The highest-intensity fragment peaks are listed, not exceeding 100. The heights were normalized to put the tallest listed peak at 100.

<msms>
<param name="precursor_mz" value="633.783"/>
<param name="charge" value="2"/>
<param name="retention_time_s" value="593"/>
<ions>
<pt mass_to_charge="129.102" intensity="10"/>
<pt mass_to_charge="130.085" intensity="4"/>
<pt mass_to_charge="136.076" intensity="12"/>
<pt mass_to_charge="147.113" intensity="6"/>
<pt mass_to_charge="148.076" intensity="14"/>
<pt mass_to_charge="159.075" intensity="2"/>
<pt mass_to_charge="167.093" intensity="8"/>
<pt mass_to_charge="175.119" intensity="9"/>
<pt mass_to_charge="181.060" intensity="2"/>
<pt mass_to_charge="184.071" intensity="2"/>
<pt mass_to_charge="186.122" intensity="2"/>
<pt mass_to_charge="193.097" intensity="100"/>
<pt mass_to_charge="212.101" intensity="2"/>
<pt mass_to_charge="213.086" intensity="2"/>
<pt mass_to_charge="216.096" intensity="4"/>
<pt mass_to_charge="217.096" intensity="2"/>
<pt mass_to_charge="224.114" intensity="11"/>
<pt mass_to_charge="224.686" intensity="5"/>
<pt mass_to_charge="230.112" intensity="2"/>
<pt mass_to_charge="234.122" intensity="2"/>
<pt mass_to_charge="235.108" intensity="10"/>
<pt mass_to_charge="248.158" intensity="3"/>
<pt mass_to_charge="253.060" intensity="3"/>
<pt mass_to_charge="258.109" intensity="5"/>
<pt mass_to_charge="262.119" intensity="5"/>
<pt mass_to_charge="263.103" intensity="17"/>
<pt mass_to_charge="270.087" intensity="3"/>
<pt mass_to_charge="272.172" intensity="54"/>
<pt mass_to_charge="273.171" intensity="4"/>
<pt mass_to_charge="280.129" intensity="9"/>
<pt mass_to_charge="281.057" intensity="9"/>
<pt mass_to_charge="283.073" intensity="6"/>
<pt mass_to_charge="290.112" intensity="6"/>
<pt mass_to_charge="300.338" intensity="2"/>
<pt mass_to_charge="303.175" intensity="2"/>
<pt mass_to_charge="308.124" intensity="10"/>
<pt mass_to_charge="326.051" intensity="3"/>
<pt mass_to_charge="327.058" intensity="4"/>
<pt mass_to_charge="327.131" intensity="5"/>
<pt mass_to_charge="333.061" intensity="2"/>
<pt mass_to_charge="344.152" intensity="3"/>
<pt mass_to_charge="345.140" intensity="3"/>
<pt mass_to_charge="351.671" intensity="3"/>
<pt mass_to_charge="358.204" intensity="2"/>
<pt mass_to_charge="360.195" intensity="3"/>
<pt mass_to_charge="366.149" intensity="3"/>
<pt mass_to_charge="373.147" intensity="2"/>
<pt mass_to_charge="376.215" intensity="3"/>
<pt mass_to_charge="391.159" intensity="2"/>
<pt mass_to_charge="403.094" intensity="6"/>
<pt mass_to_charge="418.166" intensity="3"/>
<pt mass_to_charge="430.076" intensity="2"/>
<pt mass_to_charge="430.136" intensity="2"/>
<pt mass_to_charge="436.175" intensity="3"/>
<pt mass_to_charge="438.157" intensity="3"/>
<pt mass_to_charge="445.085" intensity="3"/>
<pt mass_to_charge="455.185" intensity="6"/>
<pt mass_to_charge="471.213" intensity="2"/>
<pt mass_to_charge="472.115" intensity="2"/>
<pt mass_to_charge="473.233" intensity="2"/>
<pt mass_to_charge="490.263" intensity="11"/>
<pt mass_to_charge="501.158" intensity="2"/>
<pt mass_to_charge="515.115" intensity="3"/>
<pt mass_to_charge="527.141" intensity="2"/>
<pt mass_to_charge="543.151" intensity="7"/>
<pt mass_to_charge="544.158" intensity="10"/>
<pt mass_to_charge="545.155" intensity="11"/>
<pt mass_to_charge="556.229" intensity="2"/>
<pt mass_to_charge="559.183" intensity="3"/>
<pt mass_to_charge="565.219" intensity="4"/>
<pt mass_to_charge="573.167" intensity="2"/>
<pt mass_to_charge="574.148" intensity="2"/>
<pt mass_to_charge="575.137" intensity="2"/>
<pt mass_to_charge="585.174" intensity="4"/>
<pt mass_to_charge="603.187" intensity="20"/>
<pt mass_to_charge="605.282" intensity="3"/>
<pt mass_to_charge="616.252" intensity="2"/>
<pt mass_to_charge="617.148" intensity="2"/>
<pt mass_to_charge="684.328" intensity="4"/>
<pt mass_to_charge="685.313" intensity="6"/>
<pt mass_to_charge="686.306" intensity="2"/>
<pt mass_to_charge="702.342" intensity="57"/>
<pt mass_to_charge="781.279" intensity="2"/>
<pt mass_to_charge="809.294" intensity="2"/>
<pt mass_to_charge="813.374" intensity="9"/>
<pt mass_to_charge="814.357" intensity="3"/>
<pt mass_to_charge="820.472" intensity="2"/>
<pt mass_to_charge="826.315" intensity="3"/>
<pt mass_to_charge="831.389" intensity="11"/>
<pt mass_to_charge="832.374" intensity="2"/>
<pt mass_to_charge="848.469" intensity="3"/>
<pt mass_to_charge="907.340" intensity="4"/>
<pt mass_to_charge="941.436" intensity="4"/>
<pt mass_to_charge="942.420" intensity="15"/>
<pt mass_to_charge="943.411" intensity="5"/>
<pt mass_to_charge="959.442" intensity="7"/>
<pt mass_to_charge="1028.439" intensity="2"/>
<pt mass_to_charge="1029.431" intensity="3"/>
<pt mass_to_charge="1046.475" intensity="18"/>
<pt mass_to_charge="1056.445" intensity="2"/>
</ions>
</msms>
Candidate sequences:
- [+57.0215]-YSQEPDNQTK | 85%
Modifications: carbamidomethylation on the N-terminus
Theoretical neutral mass: 1265.5524 Da
Bond coverage: 9 of 9
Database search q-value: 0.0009
Measured neutral mass: 1265.551 Da
Residues whose order the peaks leave open: none
Annotation:
193.10 a1
702.34 y6
1046.48 y9
942.42 y8-NH3
136.08 imm Y
490.26 y4
831.39 y7
129.10 y1-H2O
308.12 b2
813.37 y7-H2O
280.13 a2
959.44 y8
685.31 y6-NH3
290.11 b2-H2O
455.19 int PDNQ
147.11 y1
258.11 int QE
327.13 int PDN
941.44 y8-H2O
684.33 y6-H2O
565.22 b4
130.09 y1-NH3
216.10 int SQ
418.17 b3-H2O
248.16 y2
1029.43 y9-NH3
345.14 int SQE
605.28 y5
351.67 y6^2+
376.22 y3
814.36 y7-NH3
436.18 b3
471.21 y8-H2O^2+
358.20 y3-H2O
230.11 int QT
212.10 int QT-H2O
213.09 int PD
473.23 y4-NH3

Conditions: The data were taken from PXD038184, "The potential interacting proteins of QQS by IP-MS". Taxonomy: Arabidopsis thaliana. Sample details: material: anthers; time: flower stage 12-15; extract: immunoprecipitate. Proteins were cut into peptides with trypsin. Tandem mass spectra were obtained on LTQ by means of HCD fragmentation.